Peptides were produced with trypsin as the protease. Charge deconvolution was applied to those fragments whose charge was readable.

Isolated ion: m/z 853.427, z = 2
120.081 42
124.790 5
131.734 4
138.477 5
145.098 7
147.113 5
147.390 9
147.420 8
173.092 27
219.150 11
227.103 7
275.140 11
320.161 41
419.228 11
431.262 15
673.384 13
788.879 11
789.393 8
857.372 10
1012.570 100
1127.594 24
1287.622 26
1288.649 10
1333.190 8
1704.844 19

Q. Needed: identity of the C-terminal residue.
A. Lysine, symbol K.

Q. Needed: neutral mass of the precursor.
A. 1704.839 Da, i.e. (m/z − 1.00728) × 2.

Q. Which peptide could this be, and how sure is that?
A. TAFVC[+57.0215]DPEILEVGQK
Confidence: 0.99
Lower-ranked matches: none in contention

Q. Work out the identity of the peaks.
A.
1012.570	y9
120.081	Imm-F
320.161	b3
173.092	b2
1287.622	y11
1127.594	y10
431.262	y4
673.384	y6
419.228	b4
145.098	a2
227.103	int PE
147.113	y1

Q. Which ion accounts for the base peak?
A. m/z 1012.570, ion y9, the last 9 residues (PEILEVGQK), charge 1+.